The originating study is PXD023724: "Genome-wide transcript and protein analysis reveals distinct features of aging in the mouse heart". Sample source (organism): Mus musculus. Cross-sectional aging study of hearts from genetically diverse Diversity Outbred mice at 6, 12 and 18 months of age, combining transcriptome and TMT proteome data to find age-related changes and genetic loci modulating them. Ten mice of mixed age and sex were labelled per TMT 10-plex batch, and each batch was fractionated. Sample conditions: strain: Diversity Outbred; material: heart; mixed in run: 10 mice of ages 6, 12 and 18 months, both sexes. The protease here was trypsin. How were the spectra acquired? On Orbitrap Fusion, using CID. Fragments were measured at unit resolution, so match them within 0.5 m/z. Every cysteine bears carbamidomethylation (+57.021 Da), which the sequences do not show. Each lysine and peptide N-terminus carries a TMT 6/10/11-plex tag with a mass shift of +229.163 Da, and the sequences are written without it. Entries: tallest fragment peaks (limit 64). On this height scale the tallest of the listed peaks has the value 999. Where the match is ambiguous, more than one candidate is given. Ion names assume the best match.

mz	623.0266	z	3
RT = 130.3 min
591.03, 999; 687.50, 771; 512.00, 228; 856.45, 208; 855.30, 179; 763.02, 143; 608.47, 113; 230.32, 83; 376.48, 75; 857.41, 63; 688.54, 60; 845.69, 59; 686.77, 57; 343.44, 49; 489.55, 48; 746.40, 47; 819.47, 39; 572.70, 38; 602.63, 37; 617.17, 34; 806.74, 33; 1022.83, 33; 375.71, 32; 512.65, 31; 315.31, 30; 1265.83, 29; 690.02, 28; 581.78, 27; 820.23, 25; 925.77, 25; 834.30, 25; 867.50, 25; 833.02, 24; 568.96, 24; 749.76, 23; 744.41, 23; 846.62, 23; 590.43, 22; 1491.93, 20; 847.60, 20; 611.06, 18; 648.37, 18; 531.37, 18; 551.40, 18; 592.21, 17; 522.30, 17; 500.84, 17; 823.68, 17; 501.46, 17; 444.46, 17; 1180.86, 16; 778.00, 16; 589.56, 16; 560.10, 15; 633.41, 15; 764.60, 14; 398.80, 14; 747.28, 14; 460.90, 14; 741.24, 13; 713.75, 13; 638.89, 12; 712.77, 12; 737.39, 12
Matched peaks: no assignments
Suggested sequence: none found
Neutral mass: 1866.058 Da